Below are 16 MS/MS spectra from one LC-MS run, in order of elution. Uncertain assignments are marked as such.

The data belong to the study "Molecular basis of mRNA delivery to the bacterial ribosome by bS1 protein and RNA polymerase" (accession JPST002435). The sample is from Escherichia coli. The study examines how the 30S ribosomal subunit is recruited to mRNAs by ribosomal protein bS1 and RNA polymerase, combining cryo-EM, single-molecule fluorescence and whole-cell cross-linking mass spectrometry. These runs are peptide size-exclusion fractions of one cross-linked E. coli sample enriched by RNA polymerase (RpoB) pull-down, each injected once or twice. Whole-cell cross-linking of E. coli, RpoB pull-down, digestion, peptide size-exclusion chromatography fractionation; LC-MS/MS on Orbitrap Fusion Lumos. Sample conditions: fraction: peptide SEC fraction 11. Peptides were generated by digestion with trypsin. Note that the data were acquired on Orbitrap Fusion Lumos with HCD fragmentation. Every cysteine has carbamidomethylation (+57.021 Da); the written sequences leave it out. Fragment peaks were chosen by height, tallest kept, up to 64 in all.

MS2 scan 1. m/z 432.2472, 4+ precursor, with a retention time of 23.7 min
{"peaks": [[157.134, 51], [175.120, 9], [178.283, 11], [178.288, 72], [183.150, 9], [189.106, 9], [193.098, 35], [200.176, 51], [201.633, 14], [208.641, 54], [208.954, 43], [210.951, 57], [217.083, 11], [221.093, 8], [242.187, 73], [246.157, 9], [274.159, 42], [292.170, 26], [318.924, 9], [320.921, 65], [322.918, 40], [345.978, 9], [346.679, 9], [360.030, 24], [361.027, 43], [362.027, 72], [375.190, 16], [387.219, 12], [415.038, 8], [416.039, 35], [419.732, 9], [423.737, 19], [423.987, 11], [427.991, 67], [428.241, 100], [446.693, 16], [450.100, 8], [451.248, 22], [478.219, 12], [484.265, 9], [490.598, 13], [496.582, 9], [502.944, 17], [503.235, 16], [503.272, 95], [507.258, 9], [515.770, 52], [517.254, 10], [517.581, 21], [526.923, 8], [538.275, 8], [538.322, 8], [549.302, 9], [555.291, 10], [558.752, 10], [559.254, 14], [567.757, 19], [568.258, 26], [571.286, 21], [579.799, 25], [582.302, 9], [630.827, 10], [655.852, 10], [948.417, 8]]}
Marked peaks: 428.241: prec-NH3++++ M+1 | 427.991: prec-NH3++++ | 208.641: y3++ | 515.770: y8++ | 579.799: y9++ | 451.248: y7++ | 571.286: y9-NH3++ | 490.598: y12+++ | 387.219: y6++ | 655.852: b11++ | 175.120: y1+ | 507.258: y8-NH3++
Top hit: KKPLTQEQLEDAR[Methyl]R, 40% / KKPLTQEQLE[Methyl]DARR, 35% / KKPLTQEQLED[Methyl]ARR, 15%
Localization is not certain.
Protein: Phage repressor protein CI (ECs_0274, Q8X7M5)
Observed mass: 1724.960 Da

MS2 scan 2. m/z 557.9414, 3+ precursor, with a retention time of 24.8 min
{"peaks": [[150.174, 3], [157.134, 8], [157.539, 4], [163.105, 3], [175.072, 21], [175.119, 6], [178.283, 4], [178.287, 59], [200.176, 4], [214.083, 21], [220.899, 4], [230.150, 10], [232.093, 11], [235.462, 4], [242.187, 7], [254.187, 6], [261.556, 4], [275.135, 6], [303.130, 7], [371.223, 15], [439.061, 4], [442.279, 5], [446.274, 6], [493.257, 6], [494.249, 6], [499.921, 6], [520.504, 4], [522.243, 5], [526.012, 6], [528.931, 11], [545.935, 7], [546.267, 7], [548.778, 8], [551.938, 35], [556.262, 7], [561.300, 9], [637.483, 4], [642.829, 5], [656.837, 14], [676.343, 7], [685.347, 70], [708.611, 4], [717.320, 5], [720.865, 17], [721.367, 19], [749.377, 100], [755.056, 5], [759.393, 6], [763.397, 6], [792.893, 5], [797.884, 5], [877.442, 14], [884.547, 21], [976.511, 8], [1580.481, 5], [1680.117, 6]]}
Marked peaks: nothing assigned
Top hit: no peptide assigned
Observed mass: 1670.802 Da

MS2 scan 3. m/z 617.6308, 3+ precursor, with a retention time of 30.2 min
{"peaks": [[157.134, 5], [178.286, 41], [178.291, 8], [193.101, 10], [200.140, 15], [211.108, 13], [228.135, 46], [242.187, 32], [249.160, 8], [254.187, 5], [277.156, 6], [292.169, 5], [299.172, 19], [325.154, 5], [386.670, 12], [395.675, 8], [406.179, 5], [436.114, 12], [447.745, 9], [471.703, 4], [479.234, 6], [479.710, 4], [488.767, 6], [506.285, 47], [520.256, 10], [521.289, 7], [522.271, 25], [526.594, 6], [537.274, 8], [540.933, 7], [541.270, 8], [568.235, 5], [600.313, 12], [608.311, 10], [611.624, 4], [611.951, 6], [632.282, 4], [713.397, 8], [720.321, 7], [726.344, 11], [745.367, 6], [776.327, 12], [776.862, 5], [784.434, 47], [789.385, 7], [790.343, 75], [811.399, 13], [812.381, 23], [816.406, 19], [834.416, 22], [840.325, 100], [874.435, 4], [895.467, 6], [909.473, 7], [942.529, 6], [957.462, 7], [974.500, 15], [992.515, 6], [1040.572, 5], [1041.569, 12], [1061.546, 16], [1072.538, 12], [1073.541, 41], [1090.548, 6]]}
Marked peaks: nothing assigned
Top hit: unidentified
Observed mass: 1849.871 Da

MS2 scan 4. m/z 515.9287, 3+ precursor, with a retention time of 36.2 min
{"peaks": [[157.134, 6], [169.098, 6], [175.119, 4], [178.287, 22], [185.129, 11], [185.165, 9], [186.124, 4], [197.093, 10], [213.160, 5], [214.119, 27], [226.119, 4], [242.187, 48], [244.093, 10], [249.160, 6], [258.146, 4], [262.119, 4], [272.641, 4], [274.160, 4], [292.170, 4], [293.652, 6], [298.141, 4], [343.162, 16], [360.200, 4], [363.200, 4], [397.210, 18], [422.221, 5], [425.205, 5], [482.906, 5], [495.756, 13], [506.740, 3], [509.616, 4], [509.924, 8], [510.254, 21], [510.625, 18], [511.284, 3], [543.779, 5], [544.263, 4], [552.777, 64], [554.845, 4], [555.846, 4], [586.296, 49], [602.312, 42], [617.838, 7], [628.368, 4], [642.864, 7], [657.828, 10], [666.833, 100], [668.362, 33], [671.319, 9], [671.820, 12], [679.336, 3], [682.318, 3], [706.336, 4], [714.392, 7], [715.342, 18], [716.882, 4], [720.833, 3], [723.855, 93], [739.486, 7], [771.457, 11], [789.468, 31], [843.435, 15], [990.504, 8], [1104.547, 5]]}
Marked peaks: nothing assigned
Top hit: unassigned
Observed mass: 1544.764 Da

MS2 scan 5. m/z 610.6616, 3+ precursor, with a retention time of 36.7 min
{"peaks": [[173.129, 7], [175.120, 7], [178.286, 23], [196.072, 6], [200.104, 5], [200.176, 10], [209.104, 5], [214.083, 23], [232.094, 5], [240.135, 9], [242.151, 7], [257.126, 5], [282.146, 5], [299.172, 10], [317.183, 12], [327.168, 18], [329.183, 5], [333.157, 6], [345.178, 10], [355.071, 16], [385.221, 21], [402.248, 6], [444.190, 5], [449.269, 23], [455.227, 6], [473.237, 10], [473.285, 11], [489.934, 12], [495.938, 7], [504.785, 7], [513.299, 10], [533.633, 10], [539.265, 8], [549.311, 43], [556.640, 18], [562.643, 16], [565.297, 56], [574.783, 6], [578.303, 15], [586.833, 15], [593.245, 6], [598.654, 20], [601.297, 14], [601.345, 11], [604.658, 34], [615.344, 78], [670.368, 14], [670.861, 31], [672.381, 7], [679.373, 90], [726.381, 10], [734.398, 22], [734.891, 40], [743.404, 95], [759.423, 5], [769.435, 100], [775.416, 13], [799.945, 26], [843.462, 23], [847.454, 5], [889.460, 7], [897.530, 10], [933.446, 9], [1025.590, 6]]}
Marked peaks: 769.435: y7+ | 743.404: y13++ | 679.373: y12++ | 615.344: y11++ | 734.891: y13-NH3++ | 604.658: prec-H2O+++ | 670.861: y12-NH3++ | 799.945: y14++ | 449.269: y8++ | 214.083: b3-H2O+ | 843.462: y15++ | 385.221: y7++ | 327.168: b4-H2O+ | 562.643: y15+++ | 586.833: y10++ | 601.297: b6+ | 317.183: a4+ | 473.285: y4+ | 601.345: y5+ | 345.178: b4+ | 473.237: b5+ | 513.299: y9++ | 533.633: y14+++ | 897.530: y8+ | 299.172: internal QAV | 933.446: b9+ | 672.381: y6+ | 504.785: y9-NH3++ | 242.151: internal LQ | 455.227: b5-H2O+ | 1025.590: y9+ | 333.157: internal QGF | 402.248: y3+ | 257.126: internal QQ | 232.094: b3+ | 329.183: internal SLQ | 200.104: internal AQ
Top hit: GSSLQQGFQKPAQAVNR[Methyl], 75%
Observed mass: 1828.963 Da

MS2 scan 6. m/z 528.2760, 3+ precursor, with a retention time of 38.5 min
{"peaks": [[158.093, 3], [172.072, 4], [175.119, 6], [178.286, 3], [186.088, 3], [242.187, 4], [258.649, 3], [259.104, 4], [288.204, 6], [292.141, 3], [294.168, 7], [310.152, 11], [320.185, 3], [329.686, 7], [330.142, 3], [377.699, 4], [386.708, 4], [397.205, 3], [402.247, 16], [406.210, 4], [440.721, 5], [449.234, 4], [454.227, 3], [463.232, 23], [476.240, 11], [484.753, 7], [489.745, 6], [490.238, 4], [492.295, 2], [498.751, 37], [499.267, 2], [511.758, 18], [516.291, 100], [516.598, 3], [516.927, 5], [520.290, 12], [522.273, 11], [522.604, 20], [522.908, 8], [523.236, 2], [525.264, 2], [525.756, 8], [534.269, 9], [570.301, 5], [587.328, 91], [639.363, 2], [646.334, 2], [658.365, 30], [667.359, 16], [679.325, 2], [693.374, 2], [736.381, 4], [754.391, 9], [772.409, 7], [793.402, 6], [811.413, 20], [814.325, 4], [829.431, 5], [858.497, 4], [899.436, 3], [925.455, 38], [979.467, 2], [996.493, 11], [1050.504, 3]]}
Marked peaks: 516.291: y4+ | 587.328: y5+ | 925.455: b9+ | 498.751: b10++ | 658.365: y6+ | 463.232: b9++ | 522.604: prec-NH3+++ | 811.413: b8+ | 667.359: b6+ | 402.247: y3+ | 520.290: b5+ | 996.493: b10+ | 522.273: prec-H2O+++ | 310.152: b3+ | 754.391: b7+ | 534.269: b11++ | 525.756: b11-NH3++ | 772.409: y7+ | 329.686: y6++ | 294.168: y5++ | 175.119: y1+ | 489.745: b10-H2O++ | 793.402: b8-H2O+ | 288.204: y2+ | 829.431: y8+ | 570.301: y5-NH3+ | 386.708: y7++ | 490.238: b10-NH3++ | 736.381: b7-H2O+ | 172.072: internal GN | 377.699: b7++ | 259.104: internal SGN | 406.210: b8++ | 899.436: y9-NH3+ | 330.142: internal SGNA | 258.649: y4++ | 1050.504: b11-NH3+ | 186.088: internal NA | 292.141: b3-H2O+ | 397.205: b8-H2O++ | 454.227: b9-H2O++ | 158.093: y1-NH3+ | 979.467: b10-NH3+ | 499.267: y4-NH3+ | 639.363: a6+ | 525.264: b11-H2O++ | 492.295: a5+
Top hit: ATHPIFSGNAANNLR, 99%
Chemical formula: C68H107N23O21
Matched intensity: 87%
Bond coverage: 11 of 14
Protein: Ribose-phosphate pyrophosphokinase (prs, P0A719)
Observed mass: 1581.806 Da

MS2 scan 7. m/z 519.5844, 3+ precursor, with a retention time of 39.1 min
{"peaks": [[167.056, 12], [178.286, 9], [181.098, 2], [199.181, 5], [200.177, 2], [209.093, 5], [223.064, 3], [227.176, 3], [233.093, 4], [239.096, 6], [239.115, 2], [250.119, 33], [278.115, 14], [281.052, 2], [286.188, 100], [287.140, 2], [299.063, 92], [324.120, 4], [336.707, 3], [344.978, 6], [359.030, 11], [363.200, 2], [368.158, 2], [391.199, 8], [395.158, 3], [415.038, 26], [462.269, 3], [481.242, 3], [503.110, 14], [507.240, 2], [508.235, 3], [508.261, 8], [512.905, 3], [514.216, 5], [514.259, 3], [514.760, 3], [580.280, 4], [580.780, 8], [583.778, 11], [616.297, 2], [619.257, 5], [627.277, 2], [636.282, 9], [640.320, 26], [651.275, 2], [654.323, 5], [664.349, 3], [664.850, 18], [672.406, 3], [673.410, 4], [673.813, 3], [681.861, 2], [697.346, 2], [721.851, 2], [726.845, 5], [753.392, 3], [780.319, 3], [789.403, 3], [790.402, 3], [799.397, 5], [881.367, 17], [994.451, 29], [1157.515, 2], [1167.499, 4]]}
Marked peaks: 286.188: y2+ | 250.119: a2+ | 640.320: y11++ | 278.115: b2+ | 583.778: y10++ | 636.282: b11++ | 391.199: b3+ | 799.397: y7+ | 514.216: internal PEATD | 481.242: internal LTEH | 721.851: y12++ | 368.158: internal TEH | 363.200: a3+ | 627.277: b11-H2O++
Top hit: NYLTEHPEATDPR[Methyl], 40%
Observed mass: 1555.731 Da

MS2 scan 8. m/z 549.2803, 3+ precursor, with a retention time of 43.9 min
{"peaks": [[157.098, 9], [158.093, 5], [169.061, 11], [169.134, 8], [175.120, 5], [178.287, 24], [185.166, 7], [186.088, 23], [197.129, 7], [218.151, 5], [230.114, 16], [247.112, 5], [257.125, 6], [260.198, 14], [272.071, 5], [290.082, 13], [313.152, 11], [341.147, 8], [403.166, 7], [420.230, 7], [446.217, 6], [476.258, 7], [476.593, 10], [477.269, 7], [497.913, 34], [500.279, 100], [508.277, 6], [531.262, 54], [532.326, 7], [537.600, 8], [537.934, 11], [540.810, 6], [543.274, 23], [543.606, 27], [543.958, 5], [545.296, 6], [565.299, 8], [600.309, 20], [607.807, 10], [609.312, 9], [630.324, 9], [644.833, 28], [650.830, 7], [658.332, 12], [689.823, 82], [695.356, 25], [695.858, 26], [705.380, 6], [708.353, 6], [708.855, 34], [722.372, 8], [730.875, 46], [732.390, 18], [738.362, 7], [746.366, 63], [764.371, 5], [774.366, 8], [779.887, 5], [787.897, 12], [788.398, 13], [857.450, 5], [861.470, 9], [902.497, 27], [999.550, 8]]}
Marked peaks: 730.875: y13++ | 644.833: y11++ | 543.606: prec-NH3+++ | 695.858: y12++ M+1 | 695.356: y12++ | 543.274: prec-H2O+++ | 186.088: b2+ | 600.309: y10-H2O++ | 788.398: y14++ M+1 | 787.897: y14++ | 169.061: b2-NH3+ | 609.312: y10++ | 774.366: y7+ | 341.147: b4-NH3+ | 508.277: y9++ | 257.125: b3+ | 545.296: y5+ | 158.093: a2+ | 218.151: y2+
Top hit: ANATAW[Oxidation]LKDNPETAK, 90%
Chemical formula: C71H112N20O25
Matched intensity: 30%
Bond coverage: 9 of 14
Protein: Protein RecA (recA, P0A7G8)
Observed mass: 1644.819 Da

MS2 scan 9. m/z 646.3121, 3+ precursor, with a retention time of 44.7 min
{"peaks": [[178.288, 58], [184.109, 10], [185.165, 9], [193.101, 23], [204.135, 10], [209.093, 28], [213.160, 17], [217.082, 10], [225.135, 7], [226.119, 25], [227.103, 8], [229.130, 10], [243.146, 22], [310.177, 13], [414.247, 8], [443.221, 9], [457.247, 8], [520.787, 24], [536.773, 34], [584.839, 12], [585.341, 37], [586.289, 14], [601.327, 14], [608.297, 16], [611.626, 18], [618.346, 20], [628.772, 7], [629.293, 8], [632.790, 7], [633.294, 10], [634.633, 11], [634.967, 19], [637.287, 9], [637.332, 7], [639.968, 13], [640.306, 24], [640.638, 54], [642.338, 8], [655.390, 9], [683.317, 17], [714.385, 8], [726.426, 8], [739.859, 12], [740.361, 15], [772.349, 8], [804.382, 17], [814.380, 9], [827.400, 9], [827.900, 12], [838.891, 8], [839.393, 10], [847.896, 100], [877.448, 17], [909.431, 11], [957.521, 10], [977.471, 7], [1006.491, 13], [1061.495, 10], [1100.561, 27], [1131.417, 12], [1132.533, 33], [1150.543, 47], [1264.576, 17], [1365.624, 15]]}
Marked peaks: nothing assigned
Top hit: no peptide assigned
Observed mass: 1935.914 Da

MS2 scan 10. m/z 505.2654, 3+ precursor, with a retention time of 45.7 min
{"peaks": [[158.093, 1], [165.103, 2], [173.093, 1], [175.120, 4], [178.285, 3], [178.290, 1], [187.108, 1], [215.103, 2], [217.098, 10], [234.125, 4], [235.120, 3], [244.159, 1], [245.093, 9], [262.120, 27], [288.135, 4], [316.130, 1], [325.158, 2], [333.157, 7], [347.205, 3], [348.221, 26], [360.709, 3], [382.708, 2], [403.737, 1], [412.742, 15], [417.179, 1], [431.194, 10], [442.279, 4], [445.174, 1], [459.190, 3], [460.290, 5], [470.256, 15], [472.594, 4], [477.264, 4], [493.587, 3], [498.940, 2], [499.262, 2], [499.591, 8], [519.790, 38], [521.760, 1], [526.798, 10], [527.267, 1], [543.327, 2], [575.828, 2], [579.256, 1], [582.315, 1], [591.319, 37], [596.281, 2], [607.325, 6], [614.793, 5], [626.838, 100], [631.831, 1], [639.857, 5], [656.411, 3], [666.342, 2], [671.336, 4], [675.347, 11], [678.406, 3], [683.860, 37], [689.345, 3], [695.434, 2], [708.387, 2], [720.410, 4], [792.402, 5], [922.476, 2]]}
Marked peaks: 626.838: y11++ | 519.790: y9++ | 683.860: y12++ | 591.319: y10++ | 262.120: b2+ | 348.221: y6++ | 470.256: y8++ | 412.742: y7++ | 675.347: y12-NH3++ | 245.093: b2-NH3+ | 499.591: prec-NH3+++ | 333.157: b3+ | 234.125: a2+ | 175.120: y1+ | 442.279: y4+ | 459.190: b4-NH3+ | 678.406: y6-NH3+ | 215.103: internal AE[Methyl] | 695.434: y6+ | 922.476: y8-NH3+ | 499.262: prec-H2O+++ | 582.315: y10-H2O++ | 316.130: b3-NH3+ | 158.093: y1-NH3+ | 403.737: y7-H2O++ | 187.108: internal AE[Methyl]-CO
Top hit: FNAE[Methyl]VDEPRPGLR, 90%
Chemical formula: C66H104N20O21
Matched intensity: 74%
Bond coverage: 9 of 12
Protein: 3-mercaptopyruvate sulfurtransferase (sseA, P58388)
Observed mass: 1512.774 Da

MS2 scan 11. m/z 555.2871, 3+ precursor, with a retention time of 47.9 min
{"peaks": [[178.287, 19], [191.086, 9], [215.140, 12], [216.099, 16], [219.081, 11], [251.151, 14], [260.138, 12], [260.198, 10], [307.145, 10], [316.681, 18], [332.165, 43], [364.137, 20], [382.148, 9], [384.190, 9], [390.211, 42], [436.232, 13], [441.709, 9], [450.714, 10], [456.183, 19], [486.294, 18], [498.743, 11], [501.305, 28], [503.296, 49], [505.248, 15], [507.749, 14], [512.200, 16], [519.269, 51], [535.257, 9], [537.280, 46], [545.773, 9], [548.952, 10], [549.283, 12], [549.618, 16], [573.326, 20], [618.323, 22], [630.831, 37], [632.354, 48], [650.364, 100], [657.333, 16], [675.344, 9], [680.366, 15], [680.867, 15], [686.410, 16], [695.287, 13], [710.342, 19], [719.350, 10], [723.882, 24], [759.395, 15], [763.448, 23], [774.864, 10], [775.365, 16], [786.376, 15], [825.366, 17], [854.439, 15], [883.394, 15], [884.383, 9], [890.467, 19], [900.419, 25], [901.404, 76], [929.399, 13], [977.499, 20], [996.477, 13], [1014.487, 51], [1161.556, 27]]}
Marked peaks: 650.364: b6+ | 901.404: y8+ | 519.269: b5-H2O+ | 1014.487: y9+ | 503.296: y4+ | 632.354: b6-H2O+ | 537.280: b5+ | 390.211: y3+ | 1161.556: b11+ | 763.448: b7+ | 618.323: y5+ | 316.681: b6-H2O++ | 657.333: y6-H2O+ | 216.099: internal NT | 549.618: prec-H2O+++ M+1 | 786.376: y7-H2O+ | 883.394: y8-H2O+ | 251.151: b2+ | 507.749: y9++ | 436.232: b4+ | 996.477: y9-H2O+ | 260.138: b5-H2O++ | 549.283: prec-H2O+++ | 215.140: internal TI | 498.743: y9-H2O++ | 884.383: y8-NH3+ | 675.344: y6+
Top hit: HLNATIIN[Ammonia-loss]EGDINTR, 75%
Observed mass: 1662.839 Da

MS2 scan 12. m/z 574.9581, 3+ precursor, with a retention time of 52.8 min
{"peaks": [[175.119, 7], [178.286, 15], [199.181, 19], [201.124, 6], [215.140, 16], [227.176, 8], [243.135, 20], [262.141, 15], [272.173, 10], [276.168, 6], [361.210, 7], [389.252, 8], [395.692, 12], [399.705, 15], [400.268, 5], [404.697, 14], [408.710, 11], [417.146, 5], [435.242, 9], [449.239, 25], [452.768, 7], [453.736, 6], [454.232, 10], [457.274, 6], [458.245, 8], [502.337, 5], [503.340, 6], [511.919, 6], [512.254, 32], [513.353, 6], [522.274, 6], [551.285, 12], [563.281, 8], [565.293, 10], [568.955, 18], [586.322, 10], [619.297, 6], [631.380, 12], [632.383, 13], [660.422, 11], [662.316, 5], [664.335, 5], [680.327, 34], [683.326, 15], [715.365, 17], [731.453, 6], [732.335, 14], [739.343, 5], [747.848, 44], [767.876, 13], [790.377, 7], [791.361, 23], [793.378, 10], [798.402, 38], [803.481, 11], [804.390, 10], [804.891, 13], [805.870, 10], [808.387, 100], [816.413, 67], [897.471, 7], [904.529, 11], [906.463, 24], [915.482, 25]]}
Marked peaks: 808.387: y6+ | 816.413: b7+ | 798.402: b7-H2O+ | 680.327: y5+ | 449.239: b8-H2O++ | 915.482: b8+ | 791.361: y6-NH3+ | 568.955: prec-H2O+++ | 715.365: b6+ | 262.141: y2+ | 399.705: b7-H2O++ | 732.335: y12-H2O++ | 404.697: y6++ | 551.285: y4+ | 395.692: y6-H2O++ | 408.710: b7++ | 454.232: y7++ | 586.322: b5+ | 458.245: b8++ | 790.377: y6-H2O+ | 897.471: b8-H2O+ | 361.210: y3+ | 522.274: b9++ | 201.124: internal TV | 457.274: b4+ | 662.316: y5-H2O+
Top hit: KLNTEETVQEW[Trp->Kynurenin]VDK, 90%
Chemical formula: C74H119N19O28
Matched intensity: 54%
Bond coverage: 9 of 13
Protein: Tyrosine--tRNA ligase (tyrS, P0AGK0)
Observed mass: 1721.852 Da

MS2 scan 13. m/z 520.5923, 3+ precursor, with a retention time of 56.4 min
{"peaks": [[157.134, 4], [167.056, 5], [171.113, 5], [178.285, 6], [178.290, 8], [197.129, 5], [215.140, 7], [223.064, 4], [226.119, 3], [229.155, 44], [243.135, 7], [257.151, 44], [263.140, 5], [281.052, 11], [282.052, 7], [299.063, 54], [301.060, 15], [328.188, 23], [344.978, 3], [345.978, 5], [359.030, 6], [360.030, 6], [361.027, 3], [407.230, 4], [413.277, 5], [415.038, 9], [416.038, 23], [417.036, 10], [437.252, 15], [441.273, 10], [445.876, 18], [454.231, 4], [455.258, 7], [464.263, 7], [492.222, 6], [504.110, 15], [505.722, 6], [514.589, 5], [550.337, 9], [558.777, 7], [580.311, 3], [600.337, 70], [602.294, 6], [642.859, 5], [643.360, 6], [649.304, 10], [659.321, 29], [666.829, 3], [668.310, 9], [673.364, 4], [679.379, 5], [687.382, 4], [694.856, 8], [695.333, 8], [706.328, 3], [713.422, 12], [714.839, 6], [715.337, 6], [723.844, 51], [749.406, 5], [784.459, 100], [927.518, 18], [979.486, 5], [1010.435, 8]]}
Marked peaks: 723.844: y12++ | 437.252: y3+ | 550.337: y4+ | 695.333: y11++ | 1010.435: b9+ | 558.777: y9++ | 715.337: y12-NH3++ | 714.839: y12-H2O++ | 602.294: y10++ | 505.722: b9++ | 514.589: prec-H2O+++ | 679.379: y5+ | 171.113: b2+ | 979.486: y8+
Top hit: LGWSHGDQEIFTR[Methyl], 85%
Chemical formula: C70H102N20O21
Matched intensity: 17%
Bond coverage: 8 of 12
Protein: Glutamate--tRNA ligase (gltX, Q8XBN2)
Observed mass: 1558.755 Da

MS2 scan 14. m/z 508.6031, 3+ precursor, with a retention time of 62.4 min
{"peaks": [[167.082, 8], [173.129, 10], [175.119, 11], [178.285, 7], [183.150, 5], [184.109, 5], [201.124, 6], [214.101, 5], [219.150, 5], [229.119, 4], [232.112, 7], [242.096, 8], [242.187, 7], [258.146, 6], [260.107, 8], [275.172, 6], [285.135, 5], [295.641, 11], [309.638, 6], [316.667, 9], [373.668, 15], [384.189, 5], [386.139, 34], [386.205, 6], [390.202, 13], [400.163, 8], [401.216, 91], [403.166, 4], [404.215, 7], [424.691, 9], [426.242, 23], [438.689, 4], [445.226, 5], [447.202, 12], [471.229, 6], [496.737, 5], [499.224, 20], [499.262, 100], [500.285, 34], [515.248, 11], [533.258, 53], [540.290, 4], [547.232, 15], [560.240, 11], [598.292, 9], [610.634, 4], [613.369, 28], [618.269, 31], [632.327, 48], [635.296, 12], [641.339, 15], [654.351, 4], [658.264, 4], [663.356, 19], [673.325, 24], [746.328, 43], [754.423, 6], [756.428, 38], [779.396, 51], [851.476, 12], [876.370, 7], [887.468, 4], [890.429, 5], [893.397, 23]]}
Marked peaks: 673.325: b6+ | 426.242: y7++ | 641.339: y5+ | 851.476: y7+ | 560.240: b5+ | 175.119: y1+ | 754.423: y6+ | 540.290: y4+
Top hit: M[Oxidation]IDT[Dehydrated]TLPLTDIHR, 30% / M[Oxidation]IDTT[Dehydrated]LPLTDIHR, 30% / M[Oxidation]ID[Dehydrated]TTLPLTDIHR, 15%
Localization is not certain.
Observed mass: 1522.787 Da

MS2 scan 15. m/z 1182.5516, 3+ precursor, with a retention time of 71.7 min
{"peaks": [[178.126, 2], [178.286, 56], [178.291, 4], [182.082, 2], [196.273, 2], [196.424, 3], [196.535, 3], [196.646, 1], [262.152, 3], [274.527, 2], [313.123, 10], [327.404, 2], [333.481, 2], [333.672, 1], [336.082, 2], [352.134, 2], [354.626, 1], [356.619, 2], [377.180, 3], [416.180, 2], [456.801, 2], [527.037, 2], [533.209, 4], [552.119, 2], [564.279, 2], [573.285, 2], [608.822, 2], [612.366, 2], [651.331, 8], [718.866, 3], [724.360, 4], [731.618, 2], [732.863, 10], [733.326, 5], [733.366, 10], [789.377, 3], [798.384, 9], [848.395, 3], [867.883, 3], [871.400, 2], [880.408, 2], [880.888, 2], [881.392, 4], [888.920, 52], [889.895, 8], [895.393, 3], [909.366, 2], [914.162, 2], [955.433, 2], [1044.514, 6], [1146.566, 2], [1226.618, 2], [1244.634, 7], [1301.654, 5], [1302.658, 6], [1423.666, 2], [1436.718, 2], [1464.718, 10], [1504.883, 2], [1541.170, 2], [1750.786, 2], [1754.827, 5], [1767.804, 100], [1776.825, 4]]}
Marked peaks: 888.920: b19-NH3++ | 733.366: b15++ M+1 | 1464.718: b15+ | 732.863: b15++ | 651.331: b14++ | 1244.634: b13+ | 1302.658: b14+ M+1 | 1301.654: b14+ | 1776.825: b19-NH3+ | 1226.618: b13-H2O+ | 564.279: b12-H2O++ | 573.285: b12++ | 1436.718: a15+
Top hit: ASFSSTLSGHLGVGYSNGAGMESPWNAVAGVNWSF selected as M+1, 60%
Observed mass: 3544.633 Da (M+1 peak)

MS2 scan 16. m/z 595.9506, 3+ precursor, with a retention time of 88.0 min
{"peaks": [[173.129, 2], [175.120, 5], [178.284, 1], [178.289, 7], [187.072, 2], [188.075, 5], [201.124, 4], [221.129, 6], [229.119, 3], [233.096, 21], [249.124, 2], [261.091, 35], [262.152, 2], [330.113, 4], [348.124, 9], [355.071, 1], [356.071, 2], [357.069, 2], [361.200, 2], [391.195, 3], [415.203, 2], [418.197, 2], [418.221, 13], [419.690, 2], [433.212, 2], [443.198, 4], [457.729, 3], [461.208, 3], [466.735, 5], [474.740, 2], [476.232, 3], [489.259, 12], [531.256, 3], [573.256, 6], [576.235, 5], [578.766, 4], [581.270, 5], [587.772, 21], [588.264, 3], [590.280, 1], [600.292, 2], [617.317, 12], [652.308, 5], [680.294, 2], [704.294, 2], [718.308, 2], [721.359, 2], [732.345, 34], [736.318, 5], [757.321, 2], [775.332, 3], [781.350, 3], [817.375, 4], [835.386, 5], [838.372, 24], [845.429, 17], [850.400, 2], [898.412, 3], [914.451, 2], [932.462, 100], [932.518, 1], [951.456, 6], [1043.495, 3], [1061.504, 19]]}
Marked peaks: 838.372: y7+ | 951.456: y8+ | 221.129: a2+ | 835.386: b8+ | 652.308: y5+ | 581.270: y4+ | 175.120: y1+ | 736.318: b7+ | 817.375: b8-H2O+ | 476.232: y8++ | 781.350: y6+ | 391.195: y3+ | 249.124: b2+ | 262.152: y2+ | 718.308: b7-H2O+ | 419.690: y7++
Top hit: TFTDAAEVIGEAW[Trp->Kynurenin]ESR, 90%
Chemical formula: C77H116N20O29
Matched intensity: 17%
Bond coverage: 10 of 15
Protein: Methionine--tRNA ligase (metG, Q8X7E7)
Observed mass: 1784.830 Da